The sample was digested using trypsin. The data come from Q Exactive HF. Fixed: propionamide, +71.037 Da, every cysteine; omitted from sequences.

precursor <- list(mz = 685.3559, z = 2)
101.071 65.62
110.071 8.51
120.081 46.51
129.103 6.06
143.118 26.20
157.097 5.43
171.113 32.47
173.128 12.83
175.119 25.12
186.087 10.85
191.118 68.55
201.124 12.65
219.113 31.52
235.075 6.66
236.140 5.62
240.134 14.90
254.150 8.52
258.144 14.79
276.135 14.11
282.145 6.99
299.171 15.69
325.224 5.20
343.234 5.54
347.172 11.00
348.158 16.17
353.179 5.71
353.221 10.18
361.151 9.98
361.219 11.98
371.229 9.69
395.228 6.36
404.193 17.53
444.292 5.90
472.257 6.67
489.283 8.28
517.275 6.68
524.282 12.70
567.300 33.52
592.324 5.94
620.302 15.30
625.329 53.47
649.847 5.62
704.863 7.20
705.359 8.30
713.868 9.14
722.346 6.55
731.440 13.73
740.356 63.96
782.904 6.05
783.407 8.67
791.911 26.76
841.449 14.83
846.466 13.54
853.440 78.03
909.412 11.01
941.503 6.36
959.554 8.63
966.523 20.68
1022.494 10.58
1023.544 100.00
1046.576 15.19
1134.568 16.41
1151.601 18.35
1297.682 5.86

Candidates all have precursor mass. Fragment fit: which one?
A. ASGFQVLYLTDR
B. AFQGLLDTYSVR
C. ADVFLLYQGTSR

B. Compare the matched b and y ions: 2 for A, 13 for B and 3 for C.

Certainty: confident, 99%
Fragment matches: imm. Q (101.071) | imm. F (120.081) | y1 (175.119) | QG internal (186.087) | a2 (191.118) | b2 (219.113) | FQ internal (276.135) | QGL internal (299.171) | b3 (347.172) | y3 (361.219) | b4 (404.193) | a5 (489.283) | b5 (517.275) | y4 (524.282) | y10-H2O++ (567.300) | y5 (625.329) | y6-H2O (722.346) | y6 (740.356) | y7 (853.440) | y8 (966.523) | y9 (1023.544) | y10-NH3 (1134.568) | y10 (1151.601)
Likely also present: VASLVGVEGGHSIDSSLGVLR (3+), giving b2 (171.113) | b3 (258.144) | b4 (371.229) | y4 (444.292) | y7 (731.440) | y8 (846.466) | y9 (959.554) | y10 (1046.576) | y13 (1297.682)